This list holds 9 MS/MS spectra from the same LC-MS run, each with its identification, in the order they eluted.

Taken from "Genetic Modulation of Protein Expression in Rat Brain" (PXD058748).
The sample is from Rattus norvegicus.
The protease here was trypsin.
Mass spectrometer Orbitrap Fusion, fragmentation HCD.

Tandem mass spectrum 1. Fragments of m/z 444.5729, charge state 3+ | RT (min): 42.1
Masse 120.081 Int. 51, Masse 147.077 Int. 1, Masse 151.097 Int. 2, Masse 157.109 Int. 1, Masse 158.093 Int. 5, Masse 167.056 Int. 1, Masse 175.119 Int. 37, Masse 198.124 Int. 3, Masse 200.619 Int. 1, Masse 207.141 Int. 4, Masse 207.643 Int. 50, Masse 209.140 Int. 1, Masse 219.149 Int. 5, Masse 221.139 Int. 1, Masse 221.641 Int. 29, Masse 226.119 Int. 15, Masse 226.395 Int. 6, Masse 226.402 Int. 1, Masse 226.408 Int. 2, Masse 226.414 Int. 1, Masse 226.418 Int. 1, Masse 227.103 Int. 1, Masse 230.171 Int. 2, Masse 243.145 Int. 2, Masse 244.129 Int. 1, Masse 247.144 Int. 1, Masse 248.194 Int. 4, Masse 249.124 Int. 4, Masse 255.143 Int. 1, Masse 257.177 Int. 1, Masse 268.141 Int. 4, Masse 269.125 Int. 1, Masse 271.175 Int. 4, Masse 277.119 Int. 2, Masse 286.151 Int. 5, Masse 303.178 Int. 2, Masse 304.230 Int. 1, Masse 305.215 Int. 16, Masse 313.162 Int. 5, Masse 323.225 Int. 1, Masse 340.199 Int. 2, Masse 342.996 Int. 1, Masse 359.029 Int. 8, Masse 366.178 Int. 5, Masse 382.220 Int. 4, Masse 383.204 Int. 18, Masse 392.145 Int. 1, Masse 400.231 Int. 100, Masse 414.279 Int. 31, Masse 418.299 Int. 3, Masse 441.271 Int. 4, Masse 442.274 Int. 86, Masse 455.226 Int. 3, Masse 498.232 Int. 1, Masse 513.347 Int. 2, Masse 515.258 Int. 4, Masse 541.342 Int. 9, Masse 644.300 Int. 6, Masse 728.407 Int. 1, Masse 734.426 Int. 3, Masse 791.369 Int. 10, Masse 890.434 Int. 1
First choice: [+304.2071]-HVFEDPQR (prob. 99%)
Calculated mass: 1330.6954 Da
Explained intensity: 78%
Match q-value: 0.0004
From protein: Paternally expressed 10 (Peg10, A0ABK0LI09)
Taxon: Rattus norvegicus
Order taken from the database: none
Marked peaks: 400.231: y3; 442.274: b1; 120.081: Imm-F; 175.119: y1; 414.279: a1; 221.641: b1(2+); 383.204: y3-17; 305.215: tag ion; 226.119: int. PQ; 791.369: y6; 541.342: b2; 644.300: y5; 286.151: y2-17; 219.149: int. VF-28; 158.093: y1-17; 515.258: y4; 249.124: int. FE-28; 382.220: y3-18; 271.175: b2(2+); 198.124: int. PQ-28; 303.178: y2; 277.119: int. FE; 513.347: a2; 498.232: y4-17; 200.619: y3(2+); 392.145: int. FED; 890.434: y7; 247.144: int. VF; 157.109: y1-18

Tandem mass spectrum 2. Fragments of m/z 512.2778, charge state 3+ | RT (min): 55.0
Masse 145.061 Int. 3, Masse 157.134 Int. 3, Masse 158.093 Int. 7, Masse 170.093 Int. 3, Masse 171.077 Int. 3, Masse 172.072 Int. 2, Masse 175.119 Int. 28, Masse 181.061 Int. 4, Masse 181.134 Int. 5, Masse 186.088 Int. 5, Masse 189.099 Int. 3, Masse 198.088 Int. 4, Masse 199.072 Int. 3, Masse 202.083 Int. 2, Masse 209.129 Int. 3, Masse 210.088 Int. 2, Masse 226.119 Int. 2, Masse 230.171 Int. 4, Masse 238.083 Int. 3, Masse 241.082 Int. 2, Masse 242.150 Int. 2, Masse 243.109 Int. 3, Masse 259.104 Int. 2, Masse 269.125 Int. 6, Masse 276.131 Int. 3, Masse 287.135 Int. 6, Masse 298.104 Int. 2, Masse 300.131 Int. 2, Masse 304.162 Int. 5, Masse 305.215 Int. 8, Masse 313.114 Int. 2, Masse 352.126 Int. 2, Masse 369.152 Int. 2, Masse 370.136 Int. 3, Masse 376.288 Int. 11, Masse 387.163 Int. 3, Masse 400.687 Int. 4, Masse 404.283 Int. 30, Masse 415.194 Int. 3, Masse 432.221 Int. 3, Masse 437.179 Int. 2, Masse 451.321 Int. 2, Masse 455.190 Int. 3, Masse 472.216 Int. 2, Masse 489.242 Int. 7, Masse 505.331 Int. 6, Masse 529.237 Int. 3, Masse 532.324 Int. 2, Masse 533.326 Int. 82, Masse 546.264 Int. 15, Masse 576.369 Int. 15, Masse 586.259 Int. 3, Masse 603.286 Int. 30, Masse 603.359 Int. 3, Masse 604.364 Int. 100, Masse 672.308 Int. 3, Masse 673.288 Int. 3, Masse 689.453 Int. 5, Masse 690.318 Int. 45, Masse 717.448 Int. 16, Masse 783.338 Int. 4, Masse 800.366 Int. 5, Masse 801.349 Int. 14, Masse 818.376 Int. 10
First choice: [+304.2071]-VEALQSGGGQER (prob. 99%)
Calculated mass: 1533.8072 Da
Explained intensity: 86%
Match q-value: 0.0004
From protein: Cysteine desulfurase (Nfs1, Q99P39)
Taxon: Rattus norvegicus
Order taken from the database: none
Marked peaks: 604.364: b3; 533.326: b2; 690.318: y7; 603.286: y6; 404.283: b1; 175.119: y1; 717.448: b4; 546.264: y5; 576.369: a3; 801.349: y8-17; 376.288: a1; 818.376: y8; 305.215: tag ion; 489.242: y4; 158.093: y1-17; 505.331: a2; 287.135: y2-17; 304.162: y2; 186.088: int. GQ; 689.453: a4; 800.366: y8-18; 400.687: y8-18(2+); 243.109: int. GGQ; 672.308: y7-18; 586.259: y6-17; 415.194: y3-17; 145.061: int. SG; 432.221: y3; 529.237: y5-17; 673.288: y7-17; 172.072: int. GGG; 259.104: int. SGGG; 472.216: y4-17; 242.150: int. LQ; 300.131: int. GGGQ; 202.083: int. SGG

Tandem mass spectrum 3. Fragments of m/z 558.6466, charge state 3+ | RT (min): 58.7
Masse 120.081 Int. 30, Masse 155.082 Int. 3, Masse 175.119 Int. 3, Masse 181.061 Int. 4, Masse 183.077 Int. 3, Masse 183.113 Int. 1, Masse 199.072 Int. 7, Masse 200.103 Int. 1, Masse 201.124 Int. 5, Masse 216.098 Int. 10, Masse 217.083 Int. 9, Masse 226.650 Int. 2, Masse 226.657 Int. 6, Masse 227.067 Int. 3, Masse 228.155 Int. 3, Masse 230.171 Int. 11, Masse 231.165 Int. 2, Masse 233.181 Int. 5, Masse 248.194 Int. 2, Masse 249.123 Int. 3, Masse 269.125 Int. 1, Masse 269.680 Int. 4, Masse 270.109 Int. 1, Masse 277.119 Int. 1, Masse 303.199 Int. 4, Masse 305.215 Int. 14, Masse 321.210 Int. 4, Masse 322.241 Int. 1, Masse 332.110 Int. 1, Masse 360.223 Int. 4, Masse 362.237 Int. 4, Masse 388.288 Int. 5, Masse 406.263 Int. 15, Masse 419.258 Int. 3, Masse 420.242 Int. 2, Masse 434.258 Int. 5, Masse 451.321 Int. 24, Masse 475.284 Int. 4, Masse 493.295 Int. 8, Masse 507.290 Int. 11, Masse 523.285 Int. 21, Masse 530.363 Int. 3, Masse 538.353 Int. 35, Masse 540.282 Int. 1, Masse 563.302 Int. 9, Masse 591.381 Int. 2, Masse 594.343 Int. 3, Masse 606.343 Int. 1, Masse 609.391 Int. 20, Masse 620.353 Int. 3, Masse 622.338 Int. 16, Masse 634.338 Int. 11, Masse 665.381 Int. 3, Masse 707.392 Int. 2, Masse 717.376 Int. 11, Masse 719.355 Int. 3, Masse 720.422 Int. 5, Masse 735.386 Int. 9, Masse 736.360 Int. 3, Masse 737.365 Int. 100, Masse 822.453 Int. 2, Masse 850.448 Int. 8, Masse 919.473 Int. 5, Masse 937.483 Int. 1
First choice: [+304.2071]-TSEDISQASK[+304.2071] (prob. 99%)
Calculated mass: 1672.9129 Da
Explained intensity: 61%
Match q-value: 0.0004
Order taken from the database: none
Marked peaks: 737.365: b4; 538.353: y2; 451.321: y1; 609.391: y3; 622.338: b3; 406.263: b1; 305.215: tag ion; 216.098: int. SQ; 217.083: int. SE; 493.295: b2; 850.448: b5; 199.072: int. SE-18; 919.473: b6-18; 720.422: y4-17; 201.124: int. IS; 269.680: y2(2+); 360.223: y4-18(2+); 475.284: b2-18; 719.355: b4-18; 594.343: a3; 822.453: a5; 591.381: y3-18; 183.113: int. IS-18; 332.110: int. SED; 937.483: b6; 200.103: int. QA

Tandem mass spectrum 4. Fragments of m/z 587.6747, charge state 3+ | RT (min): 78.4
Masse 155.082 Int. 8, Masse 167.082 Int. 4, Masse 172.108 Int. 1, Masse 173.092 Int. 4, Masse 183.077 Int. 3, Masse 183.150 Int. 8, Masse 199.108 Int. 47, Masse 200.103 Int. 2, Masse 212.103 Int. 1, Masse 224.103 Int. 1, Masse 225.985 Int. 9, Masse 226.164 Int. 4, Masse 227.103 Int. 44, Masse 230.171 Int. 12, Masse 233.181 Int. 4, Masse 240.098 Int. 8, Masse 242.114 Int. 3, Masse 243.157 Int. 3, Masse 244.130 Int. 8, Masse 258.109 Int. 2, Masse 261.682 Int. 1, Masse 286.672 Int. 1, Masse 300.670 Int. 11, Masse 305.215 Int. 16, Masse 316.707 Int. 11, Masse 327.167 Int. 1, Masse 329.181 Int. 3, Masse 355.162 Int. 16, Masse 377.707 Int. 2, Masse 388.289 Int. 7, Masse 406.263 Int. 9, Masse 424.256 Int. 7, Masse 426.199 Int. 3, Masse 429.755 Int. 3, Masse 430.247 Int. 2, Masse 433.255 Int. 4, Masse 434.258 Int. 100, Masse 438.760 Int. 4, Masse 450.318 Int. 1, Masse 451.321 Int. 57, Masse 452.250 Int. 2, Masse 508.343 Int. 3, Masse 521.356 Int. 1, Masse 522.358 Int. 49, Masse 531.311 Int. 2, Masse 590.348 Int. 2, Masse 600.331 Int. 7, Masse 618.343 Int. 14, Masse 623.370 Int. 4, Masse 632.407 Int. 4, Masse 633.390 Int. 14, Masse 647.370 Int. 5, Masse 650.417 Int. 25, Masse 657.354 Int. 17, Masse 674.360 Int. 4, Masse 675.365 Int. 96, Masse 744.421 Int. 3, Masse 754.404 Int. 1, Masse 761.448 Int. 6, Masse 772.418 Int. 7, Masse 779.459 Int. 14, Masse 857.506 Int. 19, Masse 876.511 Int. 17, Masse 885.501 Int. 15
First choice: [+304.2071]-EPSGPLPEQAK[+304.2071] (prob. 99%)
Calculated mass: 1759.9965 Da
Explained intensity: 85%
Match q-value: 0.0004
From protein: Protein piccolo (Pclo, Q9JKS6)
Taxon: Rattus norvegicus
Order taken from the database: none
Marked peaks: 434.258: b1; 675.365: b4; 451.321: y1; 522.358: y2; 199.108: int. PE-28; 227.103: int. PE; 650.417: y3; 857.506: a6; 657.354: b4-18; 876.511: y5; 355.162: int. PEQ; 305.215: tag ion; 885.501: b6; 633.390: y3-17; 779.459: y4; 618.343: b3; 406.263: a1; 155.082: int. GP; 240.098: int. EQ-18; 600.331: b3-18; 772.418: b5; 761.448: y4-18; 647.370: a4; 226.164: y1(2+); 438.760: y5(2+); 632.407: y3-18; 744.421: a5; 426.199: int. PEQA; 242.114: int. PSG; 429.755: y5-18(2+); 258.109: int. EQ; 531.311: b2; 590.348: a3; 200.103: int. QA; 430.247: y5-17(2+); 452.250: int. PSGPL; 261.682: y2(2+); 754.404: b5-18; 224.103: int. PSG-18; 172.108: int. QA-28

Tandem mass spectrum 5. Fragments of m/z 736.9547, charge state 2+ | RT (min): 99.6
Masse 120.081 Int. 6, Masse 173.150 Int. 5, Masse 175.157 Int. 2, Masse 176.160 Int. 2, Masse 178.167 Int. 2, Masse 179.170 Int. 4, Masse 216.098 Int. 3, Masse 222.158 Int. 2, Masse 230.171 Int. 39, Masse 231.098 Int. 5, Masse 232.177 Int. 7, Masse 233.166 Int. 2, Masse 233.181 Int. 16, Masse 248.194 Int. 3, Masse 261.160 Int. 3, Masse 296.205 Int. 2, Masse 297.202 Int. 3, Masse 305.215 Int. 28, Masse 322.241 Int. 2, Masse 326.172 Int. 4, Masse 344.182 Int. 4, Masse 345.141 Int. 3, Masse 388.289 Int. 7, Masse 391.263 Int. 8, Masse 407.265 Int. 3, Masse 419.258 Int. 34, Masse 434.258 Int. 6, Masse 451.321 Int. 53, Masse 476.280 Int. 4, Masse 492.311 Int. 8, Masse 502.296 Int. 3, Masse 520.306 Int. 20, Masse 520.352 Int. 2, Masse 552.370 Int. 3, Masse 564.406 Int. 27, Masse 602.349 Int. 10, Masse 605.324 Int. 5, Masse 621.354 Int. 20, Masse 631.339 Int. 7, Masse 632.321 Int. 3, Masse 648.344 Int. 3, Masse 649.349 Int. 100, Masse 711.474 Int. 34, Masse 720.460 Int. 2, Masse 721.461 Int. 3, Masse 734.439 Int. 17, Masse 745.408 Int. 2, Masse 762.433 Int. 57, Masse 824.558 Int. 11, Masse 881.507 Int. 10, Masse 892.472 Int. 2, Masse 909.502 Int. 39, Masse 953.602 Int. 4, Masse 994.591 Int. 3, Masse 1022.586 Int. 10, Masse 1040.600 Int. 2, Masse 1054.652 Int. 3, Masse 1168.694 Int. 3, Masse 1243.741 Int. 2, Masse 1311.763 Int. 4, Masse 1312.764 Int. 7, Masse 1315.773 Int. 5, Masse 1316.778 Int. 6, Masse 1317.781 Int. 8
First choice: [+304.2071]-NTEIFLK[+304.2071] (prob. 99%)
Calculated mass: 1471.8896 Da
Explained intensity: 74%
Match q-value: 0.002
Order taken from the database: none
Marked peaks: 649.349: b3; 762.433: b4; 451.321: y1; 909.502: b5; 419.258: b1; 711.474: y3; 305.215: tag ion; 564.406: y2; 621.354: a3; 520.306: b2; 734.439: a4; 824.558: y4; 1022.586: b6; 881.507: a5; 492.311: a2; 391.263: a1; 631.339: b3-18; 120.081: Imm-F; 231.098: int. TE; 344.182: int. TEI; 953.602: y5; 326.172: int. TEI-18; 632.321: b3-17; 1054.652: y6; 994.591: a6; 502.296: b2-18; 261.160: int. IF; 892.472: b5-17; 745.408: b4-17; 233.166: int. IF-28

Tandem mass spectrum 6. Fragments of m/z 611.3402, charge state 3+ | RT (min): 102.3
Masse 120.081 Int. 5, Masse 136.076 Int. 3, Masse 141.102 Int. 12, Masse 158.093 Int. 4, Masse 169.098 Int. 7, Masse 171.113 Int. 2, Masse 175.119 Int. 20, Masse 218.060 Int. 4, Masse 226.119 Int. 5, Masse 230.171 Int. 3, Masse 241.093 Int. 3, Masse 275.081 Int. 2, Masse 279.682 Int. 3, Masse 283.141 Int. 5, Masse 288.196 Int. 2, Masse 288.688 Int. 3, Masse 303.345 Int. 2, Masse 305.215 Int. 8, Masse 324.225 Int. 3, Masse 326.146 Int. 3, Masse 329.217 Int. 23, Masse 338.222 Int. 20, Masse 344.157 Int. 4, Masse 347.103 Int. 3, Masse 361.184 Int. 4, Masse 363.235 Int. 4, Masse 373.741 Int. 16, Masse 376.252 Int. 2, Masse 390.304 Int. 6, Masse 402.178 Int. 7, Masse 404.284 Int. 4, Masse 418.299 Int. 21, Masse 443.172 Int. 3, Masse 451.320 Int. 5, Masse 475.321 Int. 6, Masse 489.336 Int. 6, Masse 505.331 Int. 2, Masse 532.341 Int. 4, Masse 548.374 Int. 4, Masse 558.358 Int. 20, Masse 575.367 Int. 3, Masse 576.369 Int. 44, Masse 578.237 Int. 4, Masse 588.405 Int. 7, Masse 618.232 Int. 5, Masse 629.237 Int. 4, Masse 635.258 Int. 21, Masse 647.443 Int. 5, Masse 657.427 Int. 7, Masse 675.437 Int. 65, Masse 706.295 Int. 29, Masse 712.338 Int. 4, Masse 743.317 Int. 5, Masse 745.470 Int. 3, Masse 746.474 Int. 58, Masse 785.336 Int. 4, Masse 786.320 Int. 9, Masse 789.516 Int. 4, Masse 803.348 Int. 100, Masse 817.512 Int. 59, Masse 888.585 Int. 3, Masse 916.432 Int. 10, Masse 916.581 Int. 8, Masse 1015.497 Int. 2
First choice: [+304.2071]-IGTVAAVLPAGGC[+57.0215]GER (prob. 99%)
Calculated mass: 1830.9947 Da
Explained intensity: 81%
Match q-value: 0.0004
From protein: D-ribitol-5-phosphate cytidylyltransferase (Crppa, Q5S6T3)
Taxon: Rattus norvegicus
Order taken from the database: G12-C13, G14-E15
Marked peaks: 803.348: y8; 675.437: b4; 817.512: b6; 746.474: b5; 576.369: b3; 706.295: y7; 635.258: y6; 418.299: b1; 558.358: b3-18; 175.119: y1; 141.102: int. PA-28; 916.432: y9; 786.320: y8-17; 916.581: b7; 305.215: tag ion; 402.178: y8(2+); 169.098: int. PA; 657.427: b4-18; 390.304: a1; 475.321: b2; 226.119: int. PAG; 647.443: a4; 618.232: y6-17; 283.141: int. PAGG; 158.093: y1-17; 344.157: y3-17; 218.060: int. GC[+57.0215]; 785.336: y8-18; 578.237: y5; 789.516: a6; 361.184: y3; 548.374: a3; 347.103: int. C[+57.0215]GE; 443.172: int. PAGGC[+57.0215]; 888.585: a7; 171.113: int. VA; 275.081: int. GGC[+57.0215]; 1015.497: y10

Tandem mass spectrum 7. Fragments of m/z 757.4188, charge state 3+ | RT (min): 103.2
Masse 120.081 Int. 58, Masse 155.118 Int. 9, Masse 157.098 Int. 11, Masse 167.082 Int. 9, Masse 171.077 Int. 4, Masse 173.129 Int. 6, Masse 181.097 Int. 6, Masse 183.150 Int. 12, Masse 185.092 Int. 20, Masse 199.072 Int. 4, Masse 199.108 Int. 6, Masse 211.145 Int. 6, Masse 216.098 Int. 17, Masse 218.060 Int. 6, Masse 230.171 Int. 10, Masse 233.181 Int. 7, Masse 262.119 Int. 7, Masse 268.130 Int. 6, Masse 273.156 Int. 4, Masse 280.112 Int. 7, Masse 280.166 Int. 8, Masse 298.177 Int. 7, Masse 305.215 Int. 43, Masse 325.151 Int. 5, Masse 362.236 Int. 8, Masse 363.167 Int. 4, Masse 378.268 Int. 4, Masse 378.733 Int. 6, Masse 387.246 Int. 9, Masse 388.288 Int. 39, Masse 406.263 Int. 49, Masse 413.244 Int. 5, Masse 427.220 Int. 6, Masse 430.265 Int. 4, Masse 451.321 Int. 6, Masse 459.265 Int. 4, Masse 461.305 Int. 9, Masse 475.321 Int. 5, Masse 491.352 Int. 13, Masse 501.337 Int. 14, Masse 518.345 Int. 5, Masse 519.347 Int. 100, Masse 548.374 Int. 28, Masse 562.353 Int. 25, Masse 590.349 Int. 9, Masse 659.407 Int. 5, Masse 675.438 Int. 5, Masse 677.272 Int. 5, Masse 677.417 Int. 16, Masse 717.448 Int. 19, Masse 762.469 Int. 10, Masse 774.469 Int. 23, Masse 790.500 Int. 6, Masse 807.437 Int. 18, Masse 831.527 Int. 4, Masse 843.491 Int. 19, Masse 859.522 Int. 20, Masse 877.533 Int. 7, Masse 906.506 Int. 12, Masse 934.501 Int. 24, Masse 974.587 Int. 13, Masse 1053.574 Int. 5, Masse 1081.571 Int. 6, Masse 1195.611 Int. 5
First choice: [+304.2071]-TLPTGC[+57.0215]FNTPSIEK[+304.2071]P (prob. 99%)
Calculated mass: 2269.2273 Da
Explained intensity: 76%
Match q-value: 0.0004
Order taken from the database: P3-T4, K14-P15
Marked peaks: 519.347: b2; 120.081: Imm-F; 406.263: b1; 305.215: tag ion; 548.374: y2; 562.353: int. EK[+304.2071]; 934.501: b6; 774.469: b5; 185.092: int. PS; 859.522: y5-18; 717.448: b4; 216.098: int. NT; 677.417: y3; 501.337: b2-18; 491.352: a2; 974.587: y6; 906.506: a6; 183.150: int. LP-28; 157.098: int. PS-28; 762.469: int. SIEK[+304.2071]; 167.082: int. PS-18; 280.166: int. PSI-18; 877.533: y5; 298.177: int. PSI; 262.119: int. FN; 181.097: int. PT-18; 211.145: int. LP; 427.220: int. PSIE; 790.500: y4; 1081.571: b7; 199.108: int. PT; 218.060: int. GC[+57.0215]; 1053.574: a7; 659.407: y3-18; 1195.611: b8; 675.438: int. IEK[+304.2071]; 677.272: int. PTGC[+57.0215]FN; 363.167: int. FNT; 430.265: y5-18(2+); 378.268: a1

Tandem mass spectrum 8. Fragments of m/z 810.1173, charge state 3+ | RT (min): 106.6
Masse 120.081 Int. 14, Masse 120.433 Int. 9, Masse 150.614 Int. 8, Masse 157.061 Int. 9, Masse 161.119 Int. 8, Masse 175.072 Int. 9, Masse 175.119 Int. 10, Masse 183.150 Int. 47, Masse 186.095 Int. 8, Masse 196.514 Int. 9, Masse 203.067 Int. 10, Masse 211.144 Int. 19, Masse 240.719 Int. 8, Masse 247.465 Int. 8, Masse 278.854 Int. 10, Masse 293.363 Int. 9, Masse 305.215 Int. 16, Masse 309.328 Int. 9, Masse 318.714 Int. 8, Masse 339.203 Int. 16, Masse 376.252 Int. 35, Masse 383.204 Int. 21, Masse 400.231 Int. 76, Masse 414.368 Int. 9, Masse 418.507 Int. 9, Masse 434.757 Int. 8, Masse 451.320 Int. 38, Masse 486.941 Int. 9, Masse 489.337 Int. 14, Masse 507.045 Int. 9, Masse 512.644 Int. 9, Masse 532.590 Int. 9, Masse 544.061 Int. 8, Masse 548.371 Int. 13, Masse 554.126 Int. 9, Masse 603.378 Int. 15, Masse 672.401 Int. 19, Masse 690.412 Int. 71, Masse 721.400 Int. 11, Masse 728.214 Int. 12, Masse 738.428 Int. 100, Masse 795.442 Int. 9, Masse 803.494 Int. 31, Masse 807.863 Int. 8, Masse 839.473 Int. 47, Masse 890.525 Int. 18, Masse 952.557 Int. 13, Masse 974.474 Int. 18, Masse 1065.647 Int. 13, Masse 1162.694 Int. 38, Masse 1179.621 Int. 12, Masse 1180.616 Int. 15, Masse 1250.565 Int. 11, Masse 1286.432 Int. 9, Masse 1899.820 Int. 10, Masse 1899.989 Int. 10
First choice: [+304.2071]-ALGGSLSSSDSPLLTPLQPGAR (prob. 99%)
Calculated mass: 2427.3294 Da
Explained intensity: 68%
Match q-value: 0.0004
From protein: Potassium/sodium hyperpolarization-activated cyclic nucleotide-gated channel 4 (Hcn4, Q9JKA7)
Taxon: Rattus norvegicus
Order taken from the database: S8-D10, P16-Q18, P19-A21
Marked peaks: 738.428: y7; 400.231: y4; 690.412: b5; 839.473: y8; 183.150: int. PL-28; 1162.694: y11; 376.252: b1; 803.494: b6; 383.204: y4-17; 672.401: b5-18; 211.144: int. PL; 890.525: b7; 339.203: int. PLQ; 305.215: tag ion; 603.378: b4; 1180.616: b10 M+1; 489.337: b2; 952.557: y9; 1065.647: y10; 1179.621: b10; 721.400: y7-17; 175.119: y1; 203.067: int. SD; 175.072: int. SS; 157.061: int. SS-18

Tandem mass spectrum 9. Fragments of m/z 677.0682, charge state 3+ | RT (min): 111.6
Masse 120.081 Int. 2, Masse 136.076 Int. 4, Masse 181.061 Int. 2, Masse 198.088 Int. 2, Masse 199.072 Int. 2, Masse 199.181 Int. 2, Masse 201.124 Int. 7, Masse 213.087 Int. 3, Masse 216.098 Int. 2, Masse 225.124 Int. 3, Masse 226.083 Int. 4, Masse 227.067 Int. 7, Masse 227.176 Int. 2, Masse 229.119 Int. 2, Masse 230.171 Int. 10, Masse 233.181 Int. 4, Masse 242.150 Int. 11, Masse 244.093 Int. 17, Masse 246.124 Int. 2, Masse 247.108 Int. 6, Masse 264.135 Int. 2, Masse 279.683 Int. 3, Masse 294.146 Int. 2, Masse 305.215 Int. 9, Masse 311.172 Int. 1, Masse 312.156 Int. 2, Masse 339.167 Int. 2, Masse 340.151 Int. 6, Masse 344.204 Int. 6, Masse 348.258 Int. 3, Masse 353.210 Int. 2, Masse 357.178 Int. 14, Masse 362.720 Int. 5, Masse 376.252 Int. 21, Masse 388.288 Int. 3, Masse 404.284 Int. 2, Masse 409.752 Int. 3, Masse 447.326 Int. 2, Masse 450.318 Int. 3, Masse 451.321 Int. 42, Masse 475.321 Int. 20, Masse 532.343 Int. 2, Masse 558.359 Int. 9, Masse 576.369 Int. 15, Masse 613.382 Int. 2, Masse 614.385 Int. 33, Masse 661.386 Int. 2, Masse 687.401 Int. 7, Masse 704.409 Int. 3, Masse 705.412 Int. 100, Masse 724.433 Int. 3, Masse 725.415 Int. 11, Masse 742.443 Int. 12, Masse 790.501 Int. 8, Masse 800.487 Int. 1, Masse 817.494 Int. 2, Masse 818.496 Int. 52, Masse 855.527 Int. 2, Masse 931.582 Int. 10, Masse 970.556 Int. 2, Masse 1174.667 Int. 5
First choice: [+304.2071]-AVTEILQDIQYK[+304.2071] (prob. 99%)
Calculated mass: 2028.1752 Da
Explained intensity: 81%
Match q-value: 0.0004
From protein: Carbonic anhydrase-related protein (Ca8, Q5PPN4)
Taxon: Rattus norvegicus
Order taken from the database: none
Marked peaks: 705.412: b4; 818.496: b5; 451.321: y1; 614.385: y2; 376.252: b1; 475.321: b2; 244.093: int. QD; 576.369: b3; 357.178: int. LQD; 742.443: y3; 242.150: int. LQ; 725.415: y3-17; 931.582: b6; 558.359: b3-18; 305.215: tag ion; 790.501: a5; 201.124: int. VT; 687.401: b4-18; 1174.667: b8; 136.076: Imm-Y; 348.258: a1; 724.433: y3-18; 216.098: int. QD-28; 199.181: int. IL-28; 855.527: y4; 447.326: a2; 970.556: y5; 229.119: int. DI; 227.176: int. IL; 800.487: b5-18